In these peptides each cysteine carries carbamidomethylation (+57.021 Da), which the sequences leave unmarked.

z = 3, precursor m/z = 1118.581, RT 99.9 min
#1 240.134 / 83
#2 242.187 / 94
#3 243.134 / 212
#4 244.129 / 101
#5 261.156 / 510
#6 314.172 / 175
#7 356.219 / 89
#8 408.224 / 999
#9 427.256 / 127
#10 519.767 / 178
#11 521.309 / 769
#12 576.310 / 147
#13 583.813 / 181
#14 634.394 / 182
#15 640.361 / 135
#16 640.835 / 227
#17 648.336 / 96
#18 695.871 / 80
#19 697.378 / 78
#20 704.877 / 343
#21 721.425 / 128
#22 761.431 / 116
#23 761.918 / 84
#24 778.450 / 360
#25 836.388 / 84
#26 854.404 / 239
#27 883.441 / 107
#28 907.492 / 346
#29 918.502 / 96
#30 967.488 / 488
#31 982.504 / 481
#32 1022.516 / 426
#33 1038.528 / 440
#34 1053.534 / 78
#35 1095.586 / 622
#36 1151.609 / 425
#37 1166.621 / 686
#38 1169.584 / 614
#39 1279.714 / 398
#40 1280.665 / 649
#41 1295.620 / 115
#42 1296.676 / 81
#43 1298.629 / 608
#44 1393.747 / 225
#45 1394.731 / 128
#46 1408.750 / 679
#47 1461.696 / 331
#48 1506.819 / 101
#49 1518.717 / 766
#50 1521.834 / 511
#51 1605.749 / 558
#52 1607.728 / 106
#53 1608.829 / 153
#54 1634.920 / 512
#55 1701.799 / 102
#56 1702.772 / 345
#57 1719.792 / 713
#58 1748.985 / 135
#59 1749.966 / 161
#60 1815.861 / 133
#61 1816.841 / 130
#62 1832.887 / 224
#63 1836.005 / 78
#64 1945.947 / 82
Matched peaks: int. LE (243.134), y(2)-NH3 (244.129), y(2) (261.156), int. ALE (314.172), int. LEL (356.219), y(3) (408.224), int. IALE (427.256), y(4) (521.309), b(12)²⁺ (583.813), y(5) (634.394), b(13)²⁺ (640.361), b(14)-H2O²⁺ (695.871), b(14)²⁺ (704.877), y(6) (721.425), b(15)²⁺ (761.431), y(7) (778.450), b(9) (883.441), y(8) (907.492), b(18)²⁺ (918.502), b(10) (982.504), y(9) (1022.516), b(11) (1095.586), b(12) (1166.621), y(10) (1169.584), b(13) (1279.714), y(11) (1298.629), b(14) (1408.750), y(12) (1461.696), y(13) (1518.717), b(15) (1521.834), y(14) (1605.749), b(16) (1634.920), y(15)-H2O (1701.799), y(15)-NH3 (1702.772), y(15) (1719.792), y(16)-NH3 (1815.861), y(16) (1832.887), b(18) (1836.005), y(17) (1945.947)
Peptide candidates:
* KPPTFGD[-18.0106]ASVIALELLNSGYEFDEGSIIFNK (40%)
* KPPT[-18.0106]FGDASVIALELLNSGYEFDEGSIIFNK (30%)
* KPPTFGDAS[-18.0106]VIALELLNSGYEFDEGSIIFNK (15%)
Positional isomers that this scan does not fully resolve.
Protein: ATP synthase F(1) complex subunit gamma, mitochondrial (ATP5F1C, P36542)
Location: 159-189

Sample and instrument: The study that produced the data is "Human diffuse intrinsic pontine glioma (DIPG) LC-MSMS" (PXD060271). Sample from Homo sapiens. Recorded for this sample: material: cells; extract: anti-Flag immunoprecipitation. Peptides were produced with trypsin as the protease. Instrument: Q Exactive HF (fragmentation by HCD).